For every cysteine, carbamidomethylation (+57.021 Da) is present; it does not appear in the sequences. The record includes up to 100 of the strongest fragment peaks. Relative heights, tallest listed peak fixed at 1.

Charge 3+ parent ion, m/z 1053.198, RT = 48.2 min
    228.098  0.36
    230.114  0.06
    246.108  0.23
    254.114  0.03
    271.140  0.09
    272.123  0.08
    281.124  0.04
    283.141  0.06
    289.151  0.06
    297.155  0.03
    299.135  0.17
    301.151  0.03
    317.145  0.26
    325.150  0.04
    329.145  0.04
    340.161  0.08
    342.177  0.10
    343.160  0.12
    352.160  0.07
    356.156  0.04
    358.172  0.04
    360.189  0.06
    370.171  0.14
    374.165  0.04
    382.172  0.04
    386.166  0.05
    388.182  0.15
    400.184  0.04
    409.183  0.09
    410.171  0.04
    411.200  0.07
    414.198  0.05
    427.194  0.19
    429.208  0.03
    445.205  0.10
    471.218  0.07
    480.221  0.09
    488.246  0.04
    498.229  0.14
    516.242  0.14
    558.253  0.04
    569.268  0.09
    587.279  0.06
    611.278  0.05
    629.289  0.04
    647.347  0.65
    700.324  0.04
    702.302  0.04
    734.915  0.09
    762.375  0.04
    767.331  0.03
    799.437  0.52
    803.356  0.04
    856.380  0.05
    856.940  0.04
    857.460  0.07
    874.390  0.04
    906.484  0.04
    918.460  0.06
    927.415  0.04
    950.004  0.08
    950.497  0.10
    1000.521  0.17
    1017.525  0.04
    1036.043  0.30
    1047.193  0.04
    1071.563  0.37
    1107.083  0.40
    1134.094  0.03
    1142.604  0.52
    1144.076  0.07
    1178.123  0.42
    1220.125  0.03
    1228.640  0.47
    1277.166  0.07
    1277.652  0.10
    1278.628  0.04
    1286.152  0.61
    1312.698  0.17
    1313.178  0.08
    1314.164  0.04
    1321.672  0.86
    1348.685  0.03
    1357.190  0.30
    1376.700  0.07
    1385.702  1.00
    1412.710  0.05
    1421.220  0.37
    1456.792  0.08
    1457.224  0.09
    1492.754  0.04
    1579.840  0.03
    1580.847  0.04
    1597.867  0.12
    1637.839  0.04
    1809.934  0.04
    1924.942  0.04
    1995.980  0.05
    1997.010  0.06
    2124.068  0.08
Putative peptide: SSAAAGAADTAAAAATSVDERPVVVGVDGSAGSLR
ID confidence: very strong, 99%
Formula: C129H217N41O51
Monoisotopic mass: 3156.5647 Da
Matched intensity: 80%
Cleavages seen: 21 of 34
Protein's organism: Frankia alni
Measured neutral mass: 3156.572 Da
Order not shown by the fragments: S1-A3, V18-D19, R21-V24, G26-V27, G29-R35
Peak labels: 228.098 -> b3-H2O; 230.114 -> int SAA; 246.108 -> b3; 271.140 -> int AAAG; 272.123 -> int GVD; 289.151 -> a4; 299.135 -> b4-H2O; 301.151 -> int SAAA; 317.145 -> b4; 329.145 -> int GVDG; 360.189 -> a5; 370.171 -> b5-H2O; 388.182 -> b5; 427.194 -> b6-H2O; 445.205 -> b6; 488.246 -> a7; 498.229 -> b7-H2O; 516.242 -> b7; 569.268 -> b8-H2O; 587.279 -> b8; 647.347 -> y7; 702.302 -> b9; 734.915 -> y15^2+; 762.375 -> y8; 799.437 -> y16^2+; 803.356 -> b10; 856.380 -> b11-H2O; 874.390 -> b11; 906.484 -> y18^2+; 918.460 -> y10; 927.415 -> b12-H2O; 950.004 -> y19^2+; 1000.521 -> y20^2+; 1017.525 -> y11; 1036.043 -> y21^2+; 1047.193 -> precursor-H2O^3+; 1071.563 -> y22^2+; 1107.083 -> y23^2+; 1134.094 -> y24-NH3^2+; 1142.604 -> y24^2+; 1178.123 -> y25^2+; 1220.125 -> y26-NH3^2+; 1228.640 -> y26^2+; 1277.652 -> y27-NH3^2+; 1286.152 -> y27^2+; 1321.672 -> y28^2+; 1348.685 -> y29-NH3^2+; 1357.190 -> y29^2+; 1376.700 -> y30-H2O^2+; 1385.702 -> y30^2+; 1412.710 -> y31-NH3^2+; 1421.220 -> y31^2+; 1579.840 -> y16-H2O; 1580.847 -> y16-NH3; 1597.867 -> y16

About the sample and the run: The sample comes from Frankia alni ACN14a. Enzyme: trypsin. Instrument | Q Exactive.